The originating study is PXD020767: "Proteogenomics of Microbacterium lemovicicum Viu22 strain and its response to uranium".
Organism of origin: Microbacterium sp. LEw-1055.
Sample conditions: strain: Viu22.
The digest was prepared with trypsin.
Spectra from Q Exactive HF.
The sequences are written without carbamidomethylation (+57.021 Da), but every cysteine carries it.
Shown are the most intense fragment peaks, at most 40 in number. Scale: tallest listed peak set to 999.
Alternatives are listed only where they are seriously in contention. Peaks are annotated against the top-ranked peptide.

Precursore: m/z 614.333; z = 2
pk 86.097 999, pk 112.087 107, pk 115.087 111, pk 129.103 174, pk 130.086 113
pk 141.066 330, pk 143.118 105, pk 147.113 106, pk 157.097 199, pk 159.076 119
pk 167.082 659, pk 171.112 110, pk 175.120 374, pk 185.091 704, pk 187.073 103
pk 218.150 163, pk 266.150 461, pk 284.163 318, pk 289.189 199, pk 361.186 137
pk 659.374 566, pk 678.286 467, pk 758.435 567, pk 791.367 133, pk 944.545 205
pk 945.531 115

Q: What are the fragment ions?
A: y8 = 758.435, y7 = 659.374, internal PSV-18 = 266.150, internal PSV = 284.163, y10 = 944.545, y3 = 289.189, y1-18 = 129.103, y2 = 218.150, a2 = 159.076, y1-17 = 130.086, y1 = 147.113, b2 = 187.073

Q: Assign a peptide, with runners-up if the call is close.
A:
1. ADPSVVEAAVAAK, confident, 99%